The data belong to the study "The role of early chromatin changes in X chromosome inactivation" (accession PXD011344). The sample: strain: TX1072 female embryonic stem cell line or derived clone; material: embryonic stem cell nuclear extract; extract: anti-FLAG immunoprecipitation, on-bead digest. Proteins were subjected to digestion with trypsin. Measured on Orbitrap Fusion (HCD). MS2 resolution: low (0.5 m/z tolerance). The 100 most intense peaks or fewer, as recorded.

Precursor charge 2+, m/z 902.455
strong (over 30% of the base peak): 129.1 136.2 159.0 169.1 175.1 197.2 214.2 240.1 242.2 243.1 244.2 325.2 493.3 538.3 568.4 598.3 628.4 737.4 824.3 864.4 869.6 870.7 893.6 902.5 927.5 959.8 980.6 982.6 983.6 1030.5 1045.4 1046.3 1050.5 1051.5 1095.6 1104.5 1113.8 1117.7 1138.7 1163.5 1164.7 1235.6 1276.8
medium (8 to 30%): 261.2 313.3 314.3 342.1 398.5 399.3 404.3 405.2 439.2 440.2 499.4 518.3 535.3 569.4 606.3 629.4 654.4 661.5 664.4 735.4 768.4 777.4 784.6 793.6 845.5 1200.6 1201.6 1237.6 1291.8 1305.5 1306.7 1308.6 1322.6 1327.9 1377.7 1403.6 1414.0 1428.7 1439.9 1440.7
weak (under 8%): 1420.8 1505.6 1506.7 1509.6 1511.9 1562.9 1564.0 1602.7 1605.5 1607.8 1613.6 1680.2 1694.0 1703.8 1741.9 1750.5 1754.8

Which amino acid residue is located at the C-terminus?
Arginine (R)

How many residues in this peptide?
Number of residues: 16.

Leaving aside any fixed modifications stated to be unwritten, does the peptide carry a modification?
None to report.

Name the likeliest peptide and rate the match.
#1 QLGGATLLWEAESSWR: confident

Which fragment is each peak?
{"893.6": "precursor-H2O 2+", "1050.5": "y8", "1163.5": "y9", "1051.5": "y8 13C", "175.1": "y1", "159.0": "immonium W", "242.2": "b2", "214.2": "a2", "1276.8": "y10", "864.4": "y7", "1164.7": "y9 13C", "518.3": "y4-NH3", "535.3": "y4", "735.4": "y6", "1377.7": "y11", "664.4": "y5", "1564.0": "y14 13C", "1562.9": "y14", "1505.6": "y13", "1506.7": "y13 13C"}